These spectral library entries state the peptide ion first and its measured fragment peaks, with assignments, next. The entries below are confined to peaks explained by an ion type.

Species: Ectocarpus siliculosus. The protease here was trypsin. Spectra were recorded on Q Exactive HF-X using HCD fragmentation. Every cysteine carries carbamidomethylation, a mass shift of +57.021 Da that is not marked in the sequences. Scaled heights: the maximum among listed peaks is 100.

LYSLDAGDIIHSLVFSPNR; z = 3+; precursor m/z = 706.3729
173.129 = 18 int SL-28, 175.119 = 11 y1, 201.124 = 11 int SL, 249.160 = 100 a2, 251.102 = 7 int YS, 277.155 = 32 b2,
316.150 = 14 int SLD, 346.176 = 17 b3-18, 359.120 = 14 int DAGD, 364.188 = 17 b3, 386.214 = 13 y3, 473.249 = 17 y4,
528.784 = 15 y9^2, 620.315 = 24 y5, 719.385 = 25 y6, 727.892 = 13 y13^2, 763.410 = 24 y14^2, 820.924 = 34 y15^2,
832.467 = 20 y7, 877.466 = 12 y16^2, 911.981 = 7 y17-18^2, 919.500 = 49 y8, 920.982 = 53 y17^2, 1002.507 = 10 y18^2,
1056.558 = 58 y9, 1169.642 = 28 y10, 1282.716 = 6 y11, 1454.771 = 7 y13
Chance of being right: 99%

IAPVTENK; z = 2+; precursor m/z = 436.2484
70.066 = 30 imm P, 72.082 = 2 imm V, 84.082 = 6 imm K-17, 86.097 = 57 imm L/I, 129.102 = 15 y1-18, 130.086 = 4 y1-17,
147.113 = 9 y1, 157.134 = 47 a2, 169.134 = 38 int PV-28, 185.129 = 29 b2, 197.129 = 19 int PV, 231.098 = 4 int TE,
244.129 = 3 y2-17, 261.156 = 18 y2, 298.176 = 4 int PVT, 335.183 = 5 y6-18^2, 344.187 = 100 y6^2, 372.190 = 3 y3-18,
379.706 = 2 y7^2, 390.198 = 3 y3, 427.220 = 8 int PVTE, 491.246 = 43 y4, 541.264 = 3 int PVTEN, 590.315 = 15 y5,
687.367 = 23 y6, 758.403 = 2 y7
Chance of being right: 99%

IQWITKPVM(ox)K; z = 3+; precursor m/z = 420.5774
101.071 = 12 imm Q, 129.102 = 100 y1-18, 130.086 = 16 y1-17, 147.113 = 35 y1, 159.091 = 30 imm W, 225.123 = 14 b2-17,
230.150 = 32 y2-64, 242.150 = 34 b2, 294.148 = 17 y2, 490.269 = 53 y4, 509.792 = 15 y8^2, 564.816 = 22 y9-18^2,
565.312 = 29 y9-17^2, 655.415 = 16 y6-64, 719.411 = 28 y6, 832.493 = 14 y7
Chance of being right: 99%